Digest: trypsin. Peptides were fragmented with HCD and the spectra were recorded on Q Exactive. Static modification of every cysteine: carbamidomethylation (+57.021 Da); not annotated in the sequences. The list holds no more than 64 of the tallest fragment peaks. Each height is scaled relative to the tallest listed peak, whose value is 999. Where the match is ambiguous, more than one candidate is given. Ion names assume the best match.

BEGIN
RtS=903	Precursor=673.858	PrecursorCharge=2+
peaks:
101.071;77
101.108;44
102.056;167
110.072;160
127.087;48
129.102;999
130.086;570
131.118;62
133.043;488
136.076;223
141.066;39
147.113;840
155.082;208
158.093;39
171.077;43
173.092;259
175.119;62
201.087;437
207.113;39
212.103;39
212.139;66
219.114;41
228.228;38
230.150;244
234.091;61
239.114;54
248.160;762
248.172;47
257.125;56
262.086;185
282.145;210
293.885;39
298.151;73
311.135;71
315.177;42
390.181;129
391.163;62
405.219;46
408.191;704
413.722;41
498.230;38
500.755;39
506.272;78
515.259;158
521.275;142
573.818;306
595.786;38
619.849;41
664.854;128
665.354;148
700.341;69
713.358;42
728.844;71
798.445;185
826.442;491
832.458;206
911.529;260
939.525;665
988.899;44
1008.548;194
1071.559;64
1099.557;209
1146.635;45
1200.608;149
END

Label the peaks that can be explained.
129.102 y1-18
147.113 y1
248.160 y2
408.191 y3
939.525 b9
130.086 y1-17
826.442 b8
133.043 immonium C(cam)
201.087 b2
573.818 y10^2
911.529 a9
173.092 a2
230.150 y2-18
1099.557 b10
832.458 y7
798.445 a8
262.086 internal CT
102.056 immonium E
515.259 b5
1200.608 b11
665.354 precursor-18^2 13C
521.275 y4
390.181 y3-18
664.854 precursor-18^2
1071.559 a10
391.163 y3-17
234.091 internal CT-28
1146.635 y10
101.108 immonium K
713.358 b7
315.177 internal TGR
413.722 b8^2
498.230 b5-17

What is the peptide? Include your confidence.
1. AETGRPTLICTK, probability 0.99

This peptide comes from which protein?
Transketolase (tktA, B6EMW0), residues 233 to 244.

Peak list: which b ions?
b2, b5, b7, b8, b9, b10 and b11.